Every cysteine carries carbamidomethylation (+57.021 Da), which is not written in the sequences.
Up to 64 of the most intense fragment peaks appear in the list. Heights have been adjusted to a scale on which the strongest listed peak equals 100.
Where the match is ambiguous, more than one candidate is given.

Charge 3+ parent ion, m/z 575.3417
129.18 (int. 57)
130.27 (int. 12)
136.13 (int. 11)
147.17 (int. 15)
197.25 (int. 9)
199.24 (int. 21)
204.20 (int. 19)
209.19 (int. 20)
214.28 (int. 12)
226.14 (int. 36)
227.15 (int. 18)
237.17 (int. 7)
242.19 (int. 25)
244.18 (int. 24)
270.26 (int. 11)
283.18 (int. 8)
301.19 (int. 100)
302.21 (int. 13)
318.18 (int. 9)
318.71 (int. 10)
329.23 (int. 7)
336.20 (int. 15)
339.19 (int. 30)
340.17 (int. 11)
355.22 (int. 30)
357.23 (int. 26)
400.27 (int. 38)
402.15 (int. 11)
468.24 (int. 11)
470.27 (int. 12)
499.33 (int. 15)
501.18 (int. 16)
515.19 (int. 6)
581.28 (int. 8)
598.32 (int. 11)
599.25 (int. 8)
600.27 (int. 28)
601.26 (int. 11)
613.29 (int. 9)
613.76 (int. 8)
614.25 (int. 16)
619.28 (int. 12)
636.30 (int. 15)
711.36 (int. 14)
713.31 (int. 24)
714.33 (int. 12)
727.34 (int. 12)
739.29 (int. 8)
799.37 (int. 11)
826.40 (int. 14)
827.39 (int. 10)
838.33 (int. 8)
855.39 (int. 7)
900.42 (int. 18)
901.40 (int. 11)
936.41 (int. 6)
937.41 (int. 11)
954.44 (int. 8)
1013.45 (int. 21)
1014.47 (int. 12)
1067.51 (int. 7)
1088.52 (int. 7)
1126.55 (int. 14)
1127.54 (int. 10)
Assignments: y1 at 147.17, y2 at 204.20, y3 at 301.19, y4 at 400.27, y5 at 499.33, y6 at 636.30, y6++ at 318.71, y7 at 799.37, y8 at 900.42, y9 at 1013.45, y10 at 1126.55, b2 at 244.18, b3 at 357.23, b4 at 470.27, b5 at 598.32, b6 at 711.36, b9 at 1088.52, b10++ at 613.29, y1-H2O at 129.18, y3-H2O at 283.18, b2-H2O at 226.14, b5-NH3 at 581.28, a3 at 329.23, imm Y at 136.13, y8 13C at 901.40, y9 13C at 1014.47, y10 13C at 1127.54
Best match: DKLIQILTYHVVPGK
Confidence: 99%
Elemental formula: C81H134N20O21
Calculated mass: 1723.0032 Da
Error: +0.0 ppm
Share of listed intensity explained: 52%
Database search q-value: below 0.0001
Organism: Trichodesmium erythraeum

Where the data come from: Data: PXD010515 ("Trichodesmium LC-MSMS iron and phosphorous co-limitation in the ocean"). The sample was prepared from Trichodesmium erythraeum IMS101. Sample details: strain: IMS101. Proteins were cut into peptides with trypsin. These spectra were measured on Orbitrap Fusion. MS2 resolution: low (0.5 m/z tolerance).